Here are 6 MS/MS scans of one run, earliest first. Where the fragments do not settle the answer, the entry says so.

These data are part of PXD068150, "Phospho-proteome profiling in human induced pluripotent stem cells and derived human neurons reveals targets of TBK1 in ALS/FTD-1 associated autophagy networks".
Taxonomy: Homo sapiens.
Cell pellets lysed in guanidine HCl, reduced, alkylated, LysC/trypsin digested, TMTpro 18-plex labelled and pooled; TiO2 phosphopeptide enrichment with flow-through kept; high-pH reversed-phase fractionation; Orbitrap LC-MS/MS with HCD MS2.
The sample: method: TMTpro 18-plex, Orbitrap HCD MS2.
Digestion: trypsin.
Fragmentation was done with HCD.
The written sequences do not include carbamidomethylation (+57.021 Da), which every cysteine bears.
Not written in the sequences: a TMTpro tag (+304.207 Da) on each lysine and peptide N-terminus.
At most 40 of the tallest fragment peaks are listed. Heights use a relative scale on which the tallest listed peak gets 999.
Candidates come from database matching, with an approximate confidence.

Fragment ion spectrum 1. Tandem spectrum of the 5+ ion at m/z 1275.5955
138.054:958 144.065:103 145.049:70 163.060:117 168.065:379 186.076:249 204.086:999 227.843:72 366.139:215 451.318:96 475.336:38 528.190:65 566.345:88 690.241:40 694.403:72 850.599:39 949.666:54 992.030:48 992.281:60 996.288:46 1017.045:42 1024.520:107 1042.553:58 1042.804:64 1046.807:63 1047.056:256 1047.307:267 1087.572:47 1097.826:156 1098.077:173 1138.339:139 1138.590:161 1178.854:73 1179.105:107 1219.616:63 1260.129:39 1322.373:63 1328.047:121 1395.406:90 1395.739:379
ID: LKVPESENNKTSNSSQVSNEQDK with an N-glycan of about 2595 Da, composition not settled, probability 90%
Annotated peaks: ox HexNAc fragment 138.054, ox HexNAc fragment 144.065, ox HexNAc-2H2O 168.065, ox HexNAc-H2O 186.076, ox HexNAc 204.086, ox HexHexNAc 366.139, y1 451.318, b3 2+ 475.336, ox Hex2HexNAc 528.190, y2 566.345, y3 694.403, b2 850.599, b3 949.666, Y1 4+ 996.288, y6 1024.520, Y2 4+ 1047.056, Y2 4+ 13C 1047.307, Y3 4+ 1087.572, Y1 3+ 1328.047, Y2 3+ 1395.739

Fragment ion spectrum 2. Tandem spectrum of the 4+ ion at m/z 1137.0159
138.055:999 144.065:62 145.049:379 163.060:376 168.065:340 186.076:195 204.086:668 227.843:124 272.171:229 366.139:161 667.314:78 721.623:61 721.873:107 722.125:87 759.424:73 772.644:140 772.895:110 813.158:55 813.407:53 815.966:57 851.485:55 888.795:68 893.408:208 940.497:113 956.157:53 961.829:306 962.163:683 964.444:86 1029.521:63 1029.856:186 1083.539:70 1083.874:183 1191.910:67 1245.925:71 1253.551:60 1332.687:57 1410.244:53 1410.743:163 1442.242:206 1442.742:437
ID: KFN[Glycan:HexNAc2Hex9]STQIAAM[Oxidation]APEHEEPR, probability 90%
Elemental formula: C174[13C]14H304N30[15N]4O91S
Source protein: Glucoside xylosyltransferase 1 (GXYLT1, Q4G148)
Order not shown by the fragments: K1-I7, A8-M10, P12-E13, H14-E16, P17-R18
Annotated peaks: ox HexNAc fragment 138.055, ox HexNAc fragment 144.065, ox HexNAc-2H2O 168.065, ox HexNAc-H2O 186.076, ox HexNAc 204.086, y2 272.171, ox HexHexNAc 366.139, y5 667.314, Y1 4+ 721.623, Y1 4+ 13C 721.873, Y1 4+ 13C2 722.125, y7 893.408, Y1 3+ 961.829, Y1 3+ 13C 962.163, y8 964.444, Y2 3+ 1029.521, Y2 3+ 13C 1029.856, Y3 3+ 1083.539, Y3 3+ 13C 1083.874, y11 1253.551, Y1 2+ 1442.242, Y1 2+ 13C 1442.742

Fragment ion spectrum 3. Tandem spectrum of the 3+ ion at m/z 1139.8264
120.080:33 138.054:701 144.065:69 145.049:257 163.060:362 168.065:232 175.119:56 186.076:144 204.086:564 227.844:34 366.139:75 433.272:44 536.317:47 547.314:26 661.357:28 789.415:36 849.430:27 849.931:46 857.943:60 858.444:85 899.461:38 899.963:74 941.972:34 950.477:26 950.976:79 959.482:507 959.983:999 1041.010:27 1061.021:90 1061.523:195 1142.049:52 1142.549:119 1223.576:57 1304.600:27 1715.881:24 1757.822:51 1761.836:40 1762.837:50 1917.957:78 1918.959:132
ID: QNNGAFN[Glycan:HexNAc2Hex8]ETLFR, probability 90%
Elemental formula: C133[13C]7H222N22[15N]2O73
Source protein: Transferrin receptor protein 1 (TFRC, P02786)
Order not shown by the fragments: G4-A5, F6-E8, T9-F11
Annotated peaks: F immonium 120.080, ox HexNAc fragment 138.054, ox HexNAc fragment 144.065, ox HexNAc-2H2O 168.065, y1 175.119, ox HexNAc-H2O 186.076, ox HexNAc 204.086, ox HexHexNAc 366.139, b1 433.272, y4 536.317, b2 547.314, b3 661.357, b5 789.415, Y0 2+ 857.943, Y0 2+ 13C 858.444, Y1 2+ 959.482, Y1 2+ 13C 959.983, Y2 2+ 1061.021, Y2 2+ 13C 1061.523, Y3 2+ 1142.049, Y3 2+ 13C 1142.549, Y1 1917.957, Y1 13C 1918.959

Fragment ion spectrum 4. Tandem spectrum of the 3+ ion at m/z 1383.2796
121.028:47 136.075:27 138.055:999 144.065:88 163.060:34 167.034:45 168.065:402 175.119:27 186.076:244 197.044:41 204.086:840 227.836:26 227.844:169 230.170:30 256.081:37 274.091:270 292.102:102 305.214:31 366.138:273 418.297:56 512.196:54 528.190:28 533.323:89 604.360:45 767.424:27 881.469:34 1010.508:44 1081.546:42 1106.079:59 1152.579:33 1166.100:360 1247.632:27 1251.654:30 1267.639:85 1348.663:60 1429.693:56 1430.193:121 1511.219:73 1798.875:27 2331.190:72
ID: IDAYNEAAVSILN[Glycan:HexNAc3Hex6Fuc1NeuAc1]SSTR picked at isotope +1, probability 90%
Elemental formula: C162[13C]7H277N27[15N]2O89
Source protein: N-acetylneuraminate (7)9-O-acetyltransferase (CASD1, Q96PB1)
Order not shown by the fragments: S10-T16
Annotated peaks: Y immonium 136.075, ox HexNAc fragment 138.055, ox HexNAc fragment 144.065, ox HexNAc-2H2O 168.065, y1 175.119, ox HexNAc-H2O 186.076, ox HexNAc 204.086, ox NeuAc-H2O 274.091, ox NeuAc 292.102, tag ion 305.214, ox HexHexNAc 366.138, b1 418.297, ox HexHexNAcFuc 512.196, ox Hex2HexNAc 528.190, b2 533.323, b3 604.360, b4 767.424, b5 881.469, b6 1010.508, b7 1081.546, b8 1152.579, Y1 2+ 1166.100, b9 1251.654, Y2 2+ 1267.639, Y3 2+ 1348.663, Y4 2+ 1429.693, Y4 2+ 13C 1430.193, Y1 2331.190

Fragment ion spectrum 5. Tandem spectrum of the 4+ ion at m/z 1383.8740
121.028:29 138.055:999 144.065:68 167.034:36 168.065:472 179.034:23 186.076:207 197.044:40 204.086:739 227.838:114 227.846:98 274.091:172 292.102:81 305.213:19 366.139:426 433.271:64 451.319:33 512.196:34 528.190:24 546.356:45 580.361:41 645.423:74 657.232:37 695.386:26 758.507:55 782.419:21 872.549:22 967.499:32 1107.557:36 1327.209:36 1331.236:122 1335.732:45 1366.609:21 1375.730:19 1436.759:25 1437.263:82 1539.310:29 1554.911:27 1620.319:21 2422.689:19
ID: no reliable match

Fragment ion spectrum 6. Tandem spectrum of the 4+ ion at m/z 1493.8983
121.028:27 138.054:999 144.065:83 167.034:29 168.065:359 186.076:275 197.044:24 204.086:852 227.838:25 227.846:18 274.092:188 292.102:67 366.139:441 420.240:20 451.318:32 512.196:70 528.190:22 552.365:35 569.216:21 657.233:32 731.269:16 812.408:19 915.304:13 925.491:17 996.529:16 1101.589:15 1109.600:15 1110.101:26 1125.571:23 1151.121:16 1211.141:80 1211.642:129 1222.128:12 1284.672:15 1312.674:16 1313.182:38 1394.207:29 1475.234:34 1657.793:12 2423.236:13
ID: DASSFLAEWQNITK carrying about 3754 Da of N-glycan of unsettled composition, probability 90%
Annotated peaks: ox HexNAc fragment 138.054, ox HexNAc fragment 144.065, ox HexNAc-2H2O 168.065, ox HexNAc-H2O 186.076, ox HexNAc 204.086, ox NeuAc-H2O 274.092, ox NeuAc 292.102, ox HexHexNAc 366.139, b1 420.240, y1 451.318, ox HexHexNAcFuc 512.196, ox Hex2HexNAc 528.190, y2 552.365, ox HexHexNAcNeuAc 657.233, b5 812.408, b6 925.491, b7 996.529, Y0 2+ 1109.600, Y0 2+ 13C 1110.101, b8 1125.571, Y1 2+ 1211.141, Y1 2+ 13C 1211.642, Y2 2+ 1312.674, Y2 2+ 13C 1313.182